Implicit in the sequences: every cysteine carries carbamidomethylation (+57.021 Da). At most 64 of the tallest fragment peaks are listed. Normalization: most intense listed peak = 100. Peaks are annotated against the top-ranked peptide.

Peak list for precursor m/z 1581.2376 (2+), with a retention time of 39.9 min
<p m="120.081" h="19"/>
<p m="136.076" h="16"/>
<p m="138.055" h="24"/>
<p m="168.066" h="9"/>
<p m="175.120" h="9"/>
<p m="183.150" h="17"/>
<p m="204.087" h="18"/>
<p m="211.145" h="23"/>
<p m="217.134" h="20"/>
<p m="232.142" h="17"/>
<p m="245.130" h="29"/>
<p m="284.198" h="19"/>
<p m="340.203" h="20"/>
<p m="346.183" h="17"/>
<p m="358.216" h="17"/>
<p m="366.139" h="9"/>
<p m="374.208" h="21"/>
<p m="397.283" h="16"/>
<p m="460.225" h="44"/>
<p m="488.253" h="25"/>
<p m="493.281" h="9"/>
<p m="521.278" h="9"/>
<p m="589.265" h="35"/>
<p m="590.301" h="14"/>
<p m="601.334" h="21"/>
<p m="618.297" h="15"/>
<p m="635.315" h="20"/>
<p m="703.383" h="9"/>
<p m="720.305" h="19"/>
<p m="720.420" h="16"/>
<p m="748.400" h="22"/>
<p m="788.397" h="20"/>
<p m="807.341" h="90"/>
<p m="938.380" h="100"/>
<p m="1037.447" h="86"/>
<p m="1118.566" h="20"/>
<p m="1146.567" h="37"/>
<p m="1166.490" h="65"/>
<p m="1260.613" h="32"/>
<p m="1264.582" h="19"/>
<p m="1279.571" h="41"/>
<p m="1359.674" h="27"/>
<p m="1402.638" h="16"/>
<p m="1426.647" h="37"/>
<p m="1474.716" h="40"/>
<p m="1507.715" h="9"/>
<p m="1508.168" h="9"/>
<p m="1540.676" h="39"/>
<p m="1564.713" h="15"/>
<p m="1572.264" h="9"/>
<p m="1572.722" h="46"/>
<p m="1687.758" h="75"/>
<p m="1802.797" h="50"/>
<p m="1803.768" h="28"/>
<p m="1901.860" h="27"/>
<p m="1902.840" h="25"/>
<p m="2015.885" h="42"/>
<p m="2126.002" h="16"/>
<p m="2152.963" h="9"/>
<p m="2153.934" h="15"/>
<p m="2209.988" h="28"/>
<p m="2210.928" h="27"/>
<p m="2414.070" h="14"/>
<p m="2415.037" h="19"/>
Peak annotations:
175.120,y(1) +R
232.142,y(2) +G
346.183,y(3) +N
460.225,y(4) +N
589.265,y(5) +E
720.305,y(6) +M
807.341,y(7) +S
938.380,y(8) +M
1037.447,y(9) +V
1166.490,y(10) +E
1279.571,y(11) +L
1426.647,y(12) +F
1540.676,y(13) +N
1687.758,y(14) +F
1802.797,y(15) +D
1901.860,y(16) +V
2015.885,y(17) +N
2152.963,y(18) +H
2209.988,y(19) +G
2414.070,y(21) +GF
1402.638,y(24)²⁺ +YNL
1507.715,y(26)²⁺ +PL
245.130,b(2) +FP
358.216,b(3) +L
521.278,b(4) +Y
635.315,b(5) +N
748.400,b(6) +L
1146.567,b(10)
1260.613,b(11) +N
1359.674,b(12) +V
1474.716,b(13) +D
340.203,b(3)-H2O
618.297,b(5)-NH3
788.397,b(7)-NH3
217.134,a(2)
493.281,a(4)
1572.722,p-NH3²⁺
183.150,internal-PL-CO
211.145,internal-PL
374.208,internal-PLY
488.253,internal-PLYN
601.334,internal-PLYNL
120.081,imm. F
136.076,imm. Y
Leading candidate: FPLYNLGFGHNVDFNFLEVMSMENNGR [very high, 99%]
PTMs: none
Calculated mass: 3160.4535 Da
Mass error: +2.3 ppm
Source protein: Inter-alpha-trypsin inhibitor heavy chain H1 (ITIH1, P19827)
Precursor neutral mass: 3160.461 Da
Residues the ladder does not order: G7-F8

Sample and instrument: Species sampled: Homo sapiens. Protease: trypsin. Measured on Q Exactive HF (HCD).